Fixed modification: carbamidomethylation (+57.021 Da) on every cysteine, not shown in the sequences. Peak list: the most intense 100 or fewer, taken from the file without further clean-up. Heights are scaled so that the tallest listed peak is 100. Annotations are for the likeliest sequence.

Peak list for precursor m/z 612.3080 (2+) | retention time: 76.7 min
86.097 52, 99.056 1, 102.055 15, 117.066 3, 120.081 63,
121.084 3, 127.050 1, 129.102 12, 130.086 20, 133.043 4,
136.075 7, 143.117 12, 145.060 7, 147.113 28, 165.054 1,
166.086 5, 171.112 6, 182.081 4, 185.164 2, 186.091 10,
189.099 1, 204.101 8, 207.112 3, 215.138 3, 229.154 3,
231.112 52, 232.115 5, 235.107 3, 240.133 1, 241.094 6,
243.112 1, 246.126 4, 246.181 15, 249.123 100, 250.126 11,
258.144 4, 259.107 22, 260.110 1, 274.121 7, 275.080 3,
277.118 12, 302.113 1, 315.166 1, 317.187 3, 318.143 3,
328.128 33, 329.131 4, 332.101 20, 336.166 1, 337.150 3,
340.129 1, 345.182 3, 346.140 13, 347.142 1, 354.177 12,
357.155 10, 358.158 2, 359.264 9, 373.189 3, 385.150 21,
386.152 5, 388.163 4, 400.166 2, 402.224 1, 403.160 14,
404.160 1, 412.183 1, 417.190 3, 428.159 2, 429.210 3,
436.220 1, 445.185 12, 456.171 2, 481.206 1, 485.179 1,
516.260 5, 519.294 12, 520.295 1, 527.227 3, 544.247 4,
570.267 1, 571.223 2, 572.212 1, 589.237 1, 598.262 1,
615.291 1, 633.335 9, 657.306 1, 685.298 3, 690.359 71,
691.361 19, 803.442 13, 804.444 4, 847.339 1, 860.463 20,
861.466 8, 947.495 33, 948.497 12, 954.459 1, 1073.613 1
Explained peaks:
y1 +K: 147.113
y2 +V: 246.181
y3 +L: 359.264
y4 +C: 519.294
y5 +N: 633.335
y6 +G: 690.359
y7 +L: 803.442
y7 2+: 402.224
y8 +G: 860.463
y9 +S: 947.495
b2 +EF: 277.118
y1-H2O: 129.102
y1-NH3: 130.086
y2-NH3: 229.154
b2-H2O: 259.107
b3-H2O: 346.140
b4-H2O: 403.160
b8-H2O: 847.339
a1: 102.055
a2: 249.123
internal-SG-CO: 117.066
internal-SG-H2O: 127.050
internal-GL-CO: 143.117
internal-SG: 145.060
internal-GL: 171.112
internal-FS-CO: 207.112
internal-FS: 235.107
internal-SGL-H2O: 240.133
internal-CL-CO: 246.126
internal-SGL: 258.144
internal-CL: 274.121
internal-NC: 275.080
internal-SGLG: 315.166
internal-GNC: 332.101
internal-CLV: 373.189
internal-NCL: 388.163
internal-LGNC: 445.185
L/I immonium: 86.097
F immonium: 120.081
C(cam) immonium: 133.043
F immonium isotope: 121.084
a2 isotope: 250.126
b2-H2O isotope: 260.110
b3-H2O isotope: 347.142
b4-H2O isotope: 404.160
y4 isotope: 520.295
y6 isotope: 691.361
y7 isotope: 804.444
y8 isotope: 861.466
y9 isotope: 948.497
Putative peptide: EFSGLGNCLVK
Match confidence: almost certain
Lower-ranked matches: none
Modified residues: only the fixed ones
Molecular formula: C53H86N14O17S
Share of listed intensity explained: 74%
Bond coverage: 9 of 10
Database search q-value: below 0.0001
Neutral mass: 1222.601 Da
Stretches of unproven order: E1-F2

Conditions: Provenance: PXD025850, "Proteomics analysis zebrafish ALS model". Taxon: Danio rerio. Experimental condition: material: whole larvae; time: 6 days post fertilization. The protease used was trypsin. Note that the instrument was Q Exactive.